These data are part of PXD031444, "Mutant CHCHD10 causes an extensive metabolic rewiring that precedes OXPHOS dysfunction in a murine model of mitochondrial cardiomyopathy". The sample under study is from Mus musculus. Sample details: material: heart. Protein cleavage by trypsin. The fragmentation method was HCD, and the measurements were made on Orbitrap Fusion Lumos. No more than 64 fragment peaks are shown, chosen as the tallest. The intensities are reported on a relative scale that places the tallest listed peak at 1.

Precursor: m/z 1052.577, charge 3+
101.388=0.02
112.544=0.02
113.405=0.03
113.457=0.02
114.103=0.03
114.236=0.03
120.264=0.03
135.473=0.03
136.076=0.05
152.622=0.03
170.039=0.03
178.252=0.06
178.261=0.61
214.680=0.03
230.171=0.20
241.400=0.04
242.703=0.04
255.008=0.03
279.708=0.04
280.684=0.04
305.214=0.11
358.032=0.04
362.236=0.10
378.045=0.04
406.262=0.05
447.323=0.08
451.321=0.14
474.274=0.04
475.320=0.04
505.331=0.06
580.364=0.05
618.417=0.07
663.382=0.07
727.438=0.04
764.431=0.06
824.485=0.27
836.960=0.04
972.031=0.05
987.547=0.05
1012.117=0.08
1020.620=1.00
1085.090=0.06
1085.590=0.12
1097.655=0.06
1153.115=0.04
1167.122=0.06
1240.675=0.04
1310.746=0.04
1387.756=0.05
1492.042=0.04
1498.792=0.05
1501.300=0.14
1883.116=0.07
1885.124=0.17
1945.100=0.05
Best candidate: (tmtpro)-GLGMTLSYLFREPATINYPFEK(tmtpro) 99%
Monoisotopic mass: 3154.7022 Da; Share of listed intensity explained: 27%; Species: Mus musculus
What each peak is: immonium Y = 136.076, tag ion = 305.214, b1 = 362.236, a2 = 447.323, y1 = 451.321, b2 = 475.320, y2 = 580.364, b4 = 663.382, y3 = 727.438, b5 = 764.431, y4 = 824.485, b12++ = 836.960, y5 = 987.547, b17++ = 1085.090, b17++ isotope = 1085.590, b10 = 1387.756